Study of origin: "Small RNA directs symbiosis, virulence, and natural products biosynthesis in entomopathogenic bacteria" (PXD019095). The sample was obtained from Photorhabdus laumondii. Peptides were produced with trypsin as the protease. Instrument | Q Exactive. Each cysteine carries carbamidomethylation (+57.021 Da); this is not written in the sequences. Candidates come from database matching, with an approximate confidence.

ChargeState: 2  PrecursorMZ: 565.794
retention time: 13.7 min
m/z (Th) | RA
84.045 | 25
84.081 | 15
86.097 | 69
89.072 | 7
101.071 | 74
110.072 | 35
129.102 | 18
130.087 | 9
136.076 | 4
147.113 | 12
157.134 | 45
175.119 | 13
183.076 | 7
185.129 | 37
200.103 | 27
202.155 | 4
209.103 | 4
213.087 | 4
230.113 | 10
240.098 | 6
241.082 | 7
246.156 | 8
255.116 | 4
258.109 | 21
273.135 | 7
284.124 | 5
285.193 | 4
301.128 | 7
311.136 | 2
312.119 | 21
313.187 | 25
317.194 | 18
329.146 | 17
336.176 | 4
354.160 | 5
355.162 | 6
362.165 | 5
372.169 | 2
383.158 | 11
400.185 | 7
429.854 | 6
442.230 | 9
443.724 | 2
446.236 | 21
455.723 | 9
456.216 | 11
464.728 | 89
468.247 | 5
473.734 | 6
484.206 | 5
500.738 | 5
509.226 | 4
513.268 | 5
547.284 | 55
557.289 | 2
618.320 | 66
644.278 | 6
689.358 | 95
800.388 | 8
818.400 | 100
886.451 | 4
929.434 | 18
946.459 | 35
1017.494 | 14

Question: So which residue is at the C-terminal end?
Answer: R = arginine.

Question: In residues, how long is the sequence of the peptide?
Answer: Its length is 11 residues.

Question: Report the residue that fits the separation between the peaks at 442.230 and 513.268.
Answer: The gap comes to 71.038. The residue that fits is alanine (A), residue mass 71.037.

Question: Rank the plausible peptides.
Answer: LAQEAATEAAR
Conf.: 99%

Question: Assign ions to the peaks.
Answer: 84.05 [imm(E-H2O)] | 86.10 [imm(L/I)] | 101.07 [imm(Q)] | 157.13 [a(2)] | 175.12 [y(1)] | 185.13 [b(2)] | 200.10 [int AQ] | 230.11 [int QE-CO] | 240.10 [int QE-H2O] | 246.16 [y(2)] | 258.11 [int QE] | 285.19 [a(3)] | 311.14 [int AQE-H2O] | 313.19 [b(3)] | 317.19 [y(3)] | 329.15 [int AQE] | 336.18 [y(7)-H2O²⁺] | 400.19 [int AQEA] | 442.23 [b(4)] | 446.24 [y(4)] | 464.73 [y(9)-H2O²⁺] | 473.73 [y(9)²⁺] | 500.74 [y(10)-NH3²⁺] | 513.27 [b(5)] | 547.28 [y(5)] | 618.32 [y(6)] | 689.36 [y(7)] | 800.39 [y(8)-H2O] | 818.40 [y(8)] | 929.43 [y(9)-NH3] | 946.46 [y(9)] | 1017.49 [y(10)]

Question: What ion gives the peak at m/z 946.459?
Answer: Ion: y(9). m/z: 946.459. Corresponds to the last 9 residues (QEAATEAAR), charge 1+.

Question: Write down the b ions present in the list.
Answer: b2, b3, b4 and b5.